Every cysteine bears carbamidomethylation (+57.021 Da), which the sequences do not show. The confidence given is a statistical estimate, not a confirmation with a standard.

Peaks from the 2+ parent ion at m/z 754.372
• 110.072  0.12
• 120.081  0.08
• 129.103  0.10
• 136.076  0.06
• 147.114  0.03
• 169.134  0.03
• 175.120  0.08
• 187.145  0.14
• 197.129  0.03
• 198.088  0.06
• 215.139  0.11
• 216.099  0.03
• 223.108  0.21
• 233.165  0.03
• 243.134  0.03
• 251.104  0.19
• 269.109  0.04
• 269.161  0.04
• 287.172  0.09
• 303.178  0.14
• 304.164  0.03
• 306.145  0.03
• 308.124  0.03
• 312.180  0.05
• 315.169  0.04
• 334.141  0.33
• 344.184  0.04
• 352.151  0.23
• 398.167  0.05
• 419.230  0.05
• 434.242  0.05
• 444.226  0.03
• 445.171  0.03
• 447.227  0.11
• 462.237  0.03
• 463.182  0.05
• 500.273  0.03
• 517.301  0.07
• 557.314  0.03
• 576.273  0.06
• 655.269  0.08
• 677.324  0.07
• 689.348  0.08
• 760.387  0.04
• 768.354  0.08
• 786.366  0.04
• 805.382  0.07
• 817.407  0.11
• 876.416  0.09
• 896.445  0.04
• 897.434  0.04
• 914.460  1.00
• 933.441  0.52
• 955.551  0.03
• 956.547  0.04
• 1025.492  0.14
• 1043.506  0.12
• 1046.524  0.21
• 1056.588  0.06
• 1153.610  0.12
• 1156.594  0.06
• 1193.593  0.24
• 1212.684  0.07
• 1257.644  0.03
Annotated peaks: 175.120: y(1); 303.178: y(3); 576.273: y(6); 677.324: y(7); 805.382: y(8); 876.416: y(9); 933.441: y(10); 1046.524: y(11); 1193.593: y(12); 216.099: b(3); 315.169: b(4); 462.237: b(5); 198.088: b(3)-H2O; 444.226: b(5)-H2O; 557.314: b(6)-H2O; 287.172: a(4); 434.242: a(5); 304.164: internal GVF; 120.081: imm(F)
Leading candidate: GTGVFLGAQTASDGAR
Confidence: 0.90
Next best: none in contention
Modifications: none
Formula: C63H102N20O23
Calculated monoisotopic mass: 1506.7427 Da
Intensity explained: 31%
Bond coverage: 10 of 15
From protein: LytR/CpsA/Psr regulator C-terminal domain-containing protein (SRIMR7_18390, A0ABY3Z1D5)
Protein positions: 142-157
Species: Streptomyces rimosus
Measured neutral mass: 1506.729 Da
Probably mixed in: SYTIEPGAGDQELK, charge 2, m/z 754.37; its peaks: 147.114: y(1); 251.104: b(2); 352.151: b(3); 517.301: y(4); 689.348: y(6); 760.387: y(7); 817.407: y(8); 914.460: y(9); 1043.506: y(10); 1156.594: y(11); 1257.644: y(12)

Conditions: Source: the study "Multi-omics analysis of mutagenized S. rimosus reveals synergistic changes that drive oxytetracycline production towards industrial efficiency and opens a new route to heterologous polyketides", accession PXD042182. Species of origin: Streptomyces rimosus subsp. rimosus. Sample details: material: cells. Digestion of the proteins employed trypsin. Analysis was carried out on Q Exactive HF. Multiply charged fragments may be listed at their singly charged m/z, since the data were charge-deconvoluted.